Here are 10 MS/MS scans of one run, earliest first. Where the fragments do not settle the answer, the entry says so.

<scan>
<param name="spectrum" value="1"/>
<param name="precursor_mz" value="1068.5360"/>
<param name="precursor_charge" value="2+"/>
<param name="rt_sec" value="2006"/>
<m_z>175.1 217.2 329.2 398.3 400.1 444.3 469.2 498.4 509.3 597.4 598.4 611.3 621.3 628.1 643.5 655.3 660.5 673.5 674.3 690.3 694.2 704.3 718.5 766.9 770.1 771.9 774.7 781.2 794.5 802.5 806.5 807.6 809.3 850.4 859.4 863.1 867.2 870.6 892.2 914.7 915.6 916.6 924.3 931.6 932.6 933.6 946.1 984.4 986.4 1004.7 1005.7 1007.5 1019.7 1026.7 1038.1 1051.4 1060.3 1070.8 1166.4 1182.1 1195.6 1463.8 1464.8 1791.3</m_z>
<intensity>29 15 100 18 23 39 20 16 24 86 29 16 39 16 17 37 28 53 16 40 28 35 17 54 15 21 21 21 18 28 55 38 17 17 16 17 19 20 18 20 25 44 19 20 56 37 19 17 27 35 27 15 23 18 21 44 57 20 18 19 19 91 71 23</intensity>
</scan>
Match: KVTDTQPGQLTGPTN[+0.9840]GPNGPR
Estimated probability: 0.75
Other contenders: KVTDTQPGQLTGPTNGPN[+0.9840]GPR 0.10
These differ only in where the modification sits.
Neutral mass: 2135.057 Da
Assignments, assuming the first:
- 175.1: y1
- 597.4: y6
- 1463.8: y15
- 1004.7: y20++
- 444.3: b4
- 673.5: b6
- 946.1: y19-H2O++
- 329.2: y3 or b3
- 655.3: b6-H2O or y13++
- 598.4: y6 iso1
- 674.3: b6 iso1
- 1464.8: y15 iso1

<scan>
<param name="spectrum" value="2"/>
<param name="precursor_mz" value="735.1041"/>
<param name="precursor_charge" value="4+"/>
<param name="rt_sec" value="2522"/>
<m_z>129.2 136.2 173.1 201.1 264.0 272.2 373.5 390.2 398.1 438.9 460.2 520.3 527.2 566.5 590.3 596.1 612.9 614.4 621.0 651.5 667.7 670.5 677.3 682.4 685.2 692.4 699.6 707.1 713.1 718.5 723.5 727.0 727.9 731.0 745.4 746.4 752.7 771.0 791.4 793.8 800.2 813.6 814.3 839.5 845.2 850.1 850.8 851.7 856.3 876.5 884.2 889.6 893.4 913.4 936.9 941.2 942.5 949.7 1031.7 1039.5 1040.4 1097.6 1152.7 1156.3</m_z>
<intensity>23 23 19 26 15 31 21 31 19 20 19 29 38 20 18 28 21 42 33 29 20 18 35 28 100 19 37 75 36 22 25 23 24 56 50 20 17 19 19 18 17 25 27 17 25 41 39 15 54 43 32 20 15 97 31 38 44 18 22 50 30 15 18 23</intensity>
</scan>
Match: ISAVQKDEN[+0.9840]GADKQVNSIYMMSHSGAR
Estimated probability: 0.70
Other contenders: ISAVQKDENGADKQ[+0.9840]VNSIYMMSHSGAR 0.20
These differ only in where the modification sits.
Neutral mass: 2936.387 Da
Assignments, assuming the first:
- 390.2: y4
- 527.2: y5
- 614.4: y6
- 745.4: y7
- 373.5: y7++
- 876.5: y8
- 438.9: y8++
- 1039.5: y9
- 520.3: y9++
- 1152.7: y10
- 677.3: y12++
- 727.0: y13++
- 651.5: y18+++
- 1156.3: y21++
- 889.6: y24+++
- 913.4: y25+++
- 942.5: y26+++
- 201.1: b2
- 272.2: b3
- 850.1: b16++
- 893.4: b17++
- 1031.7: b19++
- 670.5: b13-H2O++
- 941.2: b18-H2O++
- 173.1: a2
- 731.0: precursor-H2O++++
- 136.2: immonium Y
- 746.4: y7 iso1
- 1040.4: y9 iso1

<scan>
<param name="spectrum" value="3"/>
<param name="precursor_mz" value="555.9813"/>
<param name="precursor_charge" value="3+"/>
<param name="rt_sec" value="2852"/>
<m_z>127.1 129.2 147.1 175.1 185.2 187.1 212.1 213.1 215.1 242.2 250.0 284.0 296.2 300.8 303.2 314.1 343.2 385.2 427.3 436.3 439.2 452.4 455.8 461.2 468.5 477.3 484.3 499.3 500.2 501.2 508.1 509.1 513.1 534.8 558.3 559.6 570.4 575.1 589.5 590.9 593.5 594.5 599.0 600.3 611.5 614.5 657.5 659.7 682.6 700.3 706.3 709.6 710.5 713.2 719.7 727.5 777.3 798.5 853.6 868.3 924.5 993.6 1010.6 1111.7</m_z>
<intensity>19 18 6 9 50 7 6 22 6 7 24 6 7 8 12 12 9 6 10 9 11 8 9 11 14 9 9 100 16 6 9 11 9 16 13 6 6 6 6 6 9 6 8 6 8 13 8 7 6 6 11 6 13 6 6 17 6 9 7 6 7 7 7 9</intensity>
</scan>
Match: LVTLQTGPEGK[+43.0058]PVQR
Estimated probability: 0.90
Intensity explained: 42% | Neutral mass: 1664.922 Da
Assignments:
- 175.1: y1
- 303.2: y2
- 499.3: y4
- 477.3: y8++
- 1010.6: y9
- 1111.7: y10
- 213.1: b2
- 314.1: b3
- 427.3: b4
- 682.6: b13++
- 385.2: y3-NH3
- 296.2: b3-H2O
- 461.2: b9-H2O++
- 185.2: a2
- 727.5: y13++ or y6
- 500.2: y4 iso1

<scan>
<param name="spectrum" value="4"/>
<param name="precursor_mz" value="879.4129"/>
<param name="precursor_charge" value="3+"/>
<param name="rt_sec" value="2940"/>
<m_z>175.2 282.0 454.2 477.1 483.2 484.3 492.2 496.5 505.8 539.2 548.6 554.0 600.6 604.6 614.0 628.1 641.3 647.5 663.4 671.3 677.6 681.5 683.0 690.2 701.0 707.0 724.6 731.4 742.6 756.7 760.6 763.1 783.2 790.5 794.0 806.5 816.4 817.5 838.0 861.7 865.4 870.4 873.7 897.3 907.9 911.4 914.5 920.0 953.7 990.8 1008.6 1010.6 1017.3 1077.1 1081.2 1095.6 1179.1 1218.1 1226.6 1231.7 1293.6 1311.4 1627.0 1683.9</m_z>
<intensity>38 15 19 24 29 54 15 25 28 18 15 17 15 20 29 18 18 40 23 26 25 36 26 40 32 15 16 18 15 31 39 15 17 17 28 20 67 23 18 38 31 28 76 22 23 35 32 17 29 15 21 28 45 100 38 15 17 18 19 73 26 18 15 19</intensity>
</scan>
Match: [+27.9949]-PRSDYLFTSESVSEGHPDKVSDR
Estimated probability: 0.65
Neutral mass: 2635.217 Da
Assignments:
- 175.2: y1
- 816.4: y7
- 1010.6: y9
- 505.8: y9++
- 1226.6: y11
- 614.0: y11++
- 663.4: y12++
- 707.0: y13++
- 865.4: y16++
- 1077.1: y19++
- 756.7: y20+++
- 838.0: y22+++
- 484.3: b4
- 454.2: b7++
- 1008.6: b8
- 1095.6: b9
- 548.6: b9++
- 1683.9: b15
- 911.4: b16++
- 1017.3: b18++
- 1081.2: b19++
- 783.2: b21+++
- 1231.7: b22++
- 647.5: b11-H2O++ or b5
- 873.7: precursor-H2O+++
- 817.5: y7 iso1

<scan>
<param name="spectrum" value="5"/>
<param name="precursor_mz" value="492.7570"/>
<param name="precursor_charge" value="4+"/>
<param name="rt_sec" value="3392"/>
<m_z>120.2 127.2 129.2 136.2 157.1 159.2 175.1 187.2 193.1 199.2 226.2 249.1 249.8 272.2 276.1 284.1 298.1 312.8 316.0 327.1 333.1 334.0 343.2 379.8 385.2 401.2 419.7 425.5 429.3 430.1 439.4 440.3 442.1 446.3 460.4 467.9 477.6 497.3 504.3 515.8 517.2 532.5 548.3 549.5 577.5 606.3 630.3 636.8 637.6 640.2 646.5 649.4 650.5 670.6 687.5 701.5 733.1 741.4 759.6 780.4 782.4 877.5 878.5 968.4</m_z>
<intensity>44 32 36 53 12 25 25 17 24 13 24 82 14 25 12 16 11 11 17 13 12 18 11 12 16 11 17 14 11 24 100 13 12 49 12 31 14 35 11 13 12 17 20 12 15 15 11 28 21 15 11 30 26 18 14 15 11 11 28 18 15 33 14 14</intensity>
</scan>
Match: [+57.0215]-FKIPSGAIGYPMTYTHK
Estimated probability: 0.75
Neutral mass: 1966.999 Da
Assignments:
- 284.1: y2
- 385.2: y3
- 193.1: y3++
- 548.3: y4
- 649.4: y5
- 780.4: y6
- 877.5: y7
- 439.4: y7++
- 446.3: b3
- 272.2: b4++
- 687.5: b6
- 379.8: b7++
- 129.2: y1-H2O
- 429.3: b3-NH3
- 741.4: b7-NH3
- 120.2: immonium F
- 136.2: immonium Y
- 878.5: y7 iso1

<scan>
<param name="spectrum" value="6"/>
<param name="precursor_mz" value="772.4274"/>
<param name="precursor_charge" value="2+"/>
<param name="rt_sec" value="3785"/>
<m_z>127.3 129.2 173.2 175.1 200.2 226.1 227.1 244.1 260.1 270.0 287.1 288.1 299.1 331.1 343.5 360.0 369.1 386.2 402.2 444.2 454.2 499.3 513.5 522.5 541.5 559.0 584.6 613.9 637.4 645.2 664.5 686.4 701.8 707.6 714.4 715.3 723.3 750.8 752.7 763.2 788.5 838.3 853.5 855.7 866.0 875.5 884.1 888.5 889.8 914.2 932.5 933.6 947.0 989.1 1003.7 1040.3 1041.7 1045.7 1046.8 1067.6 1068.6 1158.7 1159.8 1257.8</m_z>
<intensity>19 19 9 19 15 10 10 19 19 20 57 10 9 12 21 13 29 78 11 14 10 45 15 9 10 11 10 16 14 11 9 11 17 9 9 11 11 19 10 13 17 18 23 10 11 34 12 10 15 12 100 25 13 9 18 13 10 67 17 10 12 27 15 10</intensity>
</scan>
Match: [+43.0058]-DKVIIGSSGAELGVR
Estimated probability: 0.60
Other contenders: DK[+43.0058]VIIGSSGAELGVR 0.30
These differ only in where the modification sits.
Neutral mass: 1542.840 Da
Assignments, assuming the first:
- 175.1: y1
- 331.1: y3
- 444.2: y4
- 788.5: y8
- 875.5: y9
- 932.5: y10
- 1045.7: y11
- 1158.7: y12
- 1257.8: y13
- 287.1: b2
- 386.2: b3
- 499.3: b4
- 270.0: b2-NH3
- 369.1: b3-NH3
- 584.6: a5
- 933.6: y10 iso1
- 1046.8: y11 iso1
- 1159.8: y12 iso1

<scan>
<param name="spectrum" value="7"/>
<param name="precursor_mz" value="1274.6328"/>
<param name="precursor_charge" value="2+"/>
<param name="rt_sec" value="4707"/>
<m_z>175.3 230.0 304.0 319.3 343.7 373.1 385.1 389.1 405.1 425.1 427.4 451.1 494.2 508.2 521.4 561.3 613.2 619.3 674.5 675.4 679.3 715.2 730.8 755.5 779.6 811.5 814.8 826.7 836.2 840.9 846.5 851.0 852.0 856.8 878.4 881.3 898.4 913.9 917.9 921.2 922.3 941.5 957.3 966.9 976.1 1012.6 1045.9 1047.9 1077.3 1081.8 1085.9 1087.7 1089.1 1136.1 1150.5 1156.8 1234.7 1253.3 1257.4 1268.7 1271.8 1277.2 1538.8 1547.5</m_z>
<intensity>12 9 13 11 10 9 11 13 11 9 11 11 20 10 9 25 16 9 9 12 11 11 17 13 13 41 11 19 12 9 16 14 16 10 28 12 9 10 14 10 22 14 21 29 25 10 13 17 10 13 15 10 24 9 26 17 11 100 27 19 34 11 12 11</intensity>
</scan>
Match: GYGFIQPDNGGK[+43.0058]DVFVHISAVER
Estimated probability: 0.75
Neutral mass: 2547.251 Da
Assignments:
- 175.3: y1
- 561.3: y5
- 674.5: y6
- 811.5: y7
- 1156.8: y10
- 1271.8: y11
- 836.2: y15++
- 1136.1: y20++
- 878.4: b8
- 1538.8: y14-H2O

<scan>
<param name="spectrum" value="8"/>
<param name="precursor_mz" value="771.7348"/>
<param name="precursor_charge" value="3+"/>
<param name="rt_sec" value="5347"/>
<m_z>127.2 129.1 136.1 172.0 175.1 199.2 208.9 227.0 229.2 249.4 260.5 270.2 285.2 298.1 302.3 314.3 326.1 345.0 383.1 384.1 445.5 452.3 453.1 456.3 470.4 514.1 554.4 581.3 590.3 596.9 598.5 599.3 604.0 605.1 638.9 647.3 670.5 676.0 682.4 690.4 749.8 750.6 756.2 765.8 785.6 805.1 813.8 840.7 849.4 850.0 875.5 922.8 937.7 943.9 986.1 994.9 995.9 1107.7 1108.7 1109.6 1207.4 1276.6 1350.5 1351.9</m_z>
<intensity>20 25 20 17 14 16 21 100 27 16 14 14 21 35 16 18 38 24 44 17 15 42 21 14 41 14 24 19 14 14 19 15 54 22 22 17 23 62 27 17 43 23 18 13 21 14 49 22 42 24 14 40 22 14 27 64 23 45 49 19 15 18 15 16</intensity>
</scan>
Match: [+27.9949]-TPVGSFAGAFGSVPAHELGATAIK
Estimated probability: 0.90
Intensity explained: 49% | Neutral mass: 2312.183 Da
Assignments:
- 1107.7: y11
- 647.3: y13++
- 676.0: y14++
- 749.8: y15++
- 813.8: y17++
- 849.4: y18++
- 922.8: y19++
- 994.9: y21++
- 227.0: b2
- 326.1: b3
- 383.1: b4
- 756.2: b16++
- 129.1: y1-H2O
- 452.3: b5-H2O
- 199.2: a2
- 298.1: a3
- 470.4: b5 or y9++
- 554.4: b12++ or y11++
- 604.0: y12++ or b13++
- 765.8: precursor-H2O+++

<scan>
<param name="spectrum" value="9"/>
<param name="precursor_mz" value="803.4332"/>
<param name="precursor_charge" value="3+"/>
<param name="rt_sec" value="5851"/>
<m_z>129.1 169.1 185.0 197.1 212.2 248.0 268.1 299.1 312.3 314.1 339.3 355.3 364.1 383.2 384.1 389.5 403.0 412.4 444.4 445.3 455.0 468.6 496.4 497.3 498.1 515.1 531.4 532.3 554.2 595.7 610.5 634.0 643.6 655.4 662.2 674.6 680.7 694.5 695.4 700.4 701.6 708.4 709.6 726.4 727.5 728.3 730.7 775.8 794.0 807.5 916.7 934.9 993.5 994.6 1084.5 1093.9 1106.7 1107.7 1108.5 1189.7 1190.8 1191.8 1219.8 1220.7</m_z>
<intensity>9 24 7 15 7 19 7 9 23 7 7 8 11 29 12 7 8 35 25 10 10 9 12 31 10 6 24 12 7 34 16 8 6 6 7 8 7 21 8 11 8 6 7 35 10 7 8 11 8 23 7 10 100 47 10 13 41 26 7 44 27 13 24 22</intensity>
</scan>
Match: [+43.0058]-NRPEDAPIGLIPVDALYSPVTK
Estimated probability: 0.70
Neutral mass: 2407.278 Da
Assignments:
- 444.4: y4
- 531.4: y5
- 694.5: y6
- 807.5: y7
- 1189.7: y11
- 595.7: y11++
- 314.1: b2
- 655.4: b5
- 726.4: b6
- 412.4: b7++
- 1106.7: b10
- 1219.8: b11
- 610.5: b11++
- 129.1: y1-H2O
- 497.3: b9++ or y9++
- 993.5: b9 or y9
- 445.3: y4 iso1
- 532.3: y5 iso1
- 695.4: y6 iso1
- 727.5: b6 iso1
- 1107.7: b10 iso1
- 1190.8: y11 iso1
- 1220.7: b11 iso1

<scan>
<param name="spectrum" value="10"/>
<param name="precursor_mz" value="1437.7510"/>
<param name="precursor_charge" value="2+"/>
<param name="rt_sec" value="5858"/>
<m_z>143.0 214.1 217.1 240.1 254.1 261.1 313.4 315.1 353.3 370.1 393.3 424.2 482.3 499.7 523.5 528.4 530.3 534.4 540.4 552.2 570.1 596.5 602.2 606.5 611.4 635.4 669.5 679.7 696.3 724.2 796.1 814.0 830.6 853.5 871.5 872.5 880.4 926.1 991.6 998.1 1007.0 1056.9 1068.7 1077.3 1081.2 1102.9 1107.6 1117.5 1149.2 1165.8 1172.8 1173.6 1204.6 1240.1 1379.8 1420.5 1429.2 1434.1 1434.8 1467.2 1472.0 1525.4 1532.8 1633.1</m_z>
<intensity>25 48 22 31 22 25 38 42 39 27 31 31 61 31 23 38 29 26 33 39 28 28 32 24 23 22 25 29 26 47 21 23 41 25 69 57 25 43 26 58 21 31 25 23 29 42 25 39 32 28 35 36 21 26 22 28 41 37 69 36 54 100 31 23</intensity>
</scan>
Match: GVTVNVVAPGYIATEMVMAVPEDIRNK as its M+1 isotope
Estimated probability: 0.80
Neutral mass: 2873.487 Da (M+1 peak)
Assignments:
- 261.1: y2
- 530.3: y4
- 871.5: y7
- 1172.8: y10
- 1633.1: y14
- 669.5: b7
- 1472.0: b15
- 853.5: y7-H2O
- 240.1: b3-H2O
- 1429.2: precursor-NH3++

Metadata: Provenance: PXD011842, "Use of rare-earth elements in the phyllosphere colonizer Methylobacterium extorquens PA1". Organism: Methylorubrum extorquens PA1. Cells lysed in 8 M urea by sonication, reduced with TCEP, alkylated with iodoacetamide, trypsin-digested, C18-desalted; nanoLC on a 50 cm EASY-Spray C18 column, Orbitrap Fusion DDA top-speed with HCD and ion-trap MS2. Digestion was done with trypsin. Precursors were fragmented using HCD; instrument: Orbitrap Fusion. Expect fragment mass errors of up to 0.5 m/z.